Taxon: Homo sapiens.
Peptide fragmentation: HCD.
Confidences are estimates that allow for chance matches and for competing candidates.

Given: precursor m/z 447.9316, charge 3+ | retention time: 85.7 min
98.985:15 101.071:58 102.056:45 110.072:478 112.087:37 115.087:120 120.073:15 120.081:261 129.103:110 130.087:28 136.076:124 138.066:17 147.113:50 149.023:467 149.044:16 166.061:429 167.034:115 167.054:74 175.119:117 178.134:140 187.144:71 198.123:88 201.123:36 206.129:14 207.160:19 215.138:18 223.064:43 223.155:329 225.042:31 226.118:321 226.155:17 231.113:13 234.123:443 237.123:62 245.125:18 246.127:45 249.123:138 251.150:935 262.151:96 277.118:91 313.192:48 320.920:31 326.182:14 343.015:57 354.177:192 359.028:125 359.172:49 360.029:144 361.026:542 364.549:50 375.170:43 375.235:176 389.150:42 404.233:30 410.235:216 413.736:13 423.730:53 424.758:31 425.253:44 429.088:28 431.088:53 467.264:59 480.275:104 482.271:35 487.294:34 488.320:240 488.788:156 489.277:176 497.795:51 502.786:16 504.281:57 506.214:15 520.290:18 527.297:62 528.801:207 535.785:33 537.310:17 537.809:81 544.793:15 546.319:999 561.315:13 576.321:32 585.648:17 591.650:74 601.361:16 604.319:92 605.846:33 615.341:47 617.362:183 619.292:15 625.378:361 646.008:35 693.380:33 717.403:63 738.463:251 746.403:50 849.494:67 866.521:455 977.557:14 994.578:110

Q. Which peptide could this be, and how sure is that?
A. LHPQQLHLLSR - 99%

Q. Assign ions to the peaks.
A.
101.071	imm Q
110.072	imm H
112.087	imm R-NH3
175.119	y1
198.123	internal PQ-CO
201.123	internal LS
223.155	a2
226.118	internal PQ
245.125	y2-NH3
251.150	b2
262.151	y2
313.192	y5^2
354.177	internal PQQ
364.549	y9^3
375.235	y3
410.235	y10^3
424.758	y7-H2O^2
425.253	y7-NH3^2
467.264	internal PQQL
488.320	y4
488.788	y8-H2O^2
489.277	y8-NH3^2
497.795	y8^2
537.310	y9-H2O^2
537.809	y9-NH3^2
546.319	y9^2
576.321	a5
604.319	b5
605.846	y10-H2O^2
625.378	y5
717.403	b6
738.463	y6
849.494	y7-NH3
866.521	y7
977.557	y8-NH3
994.578	y8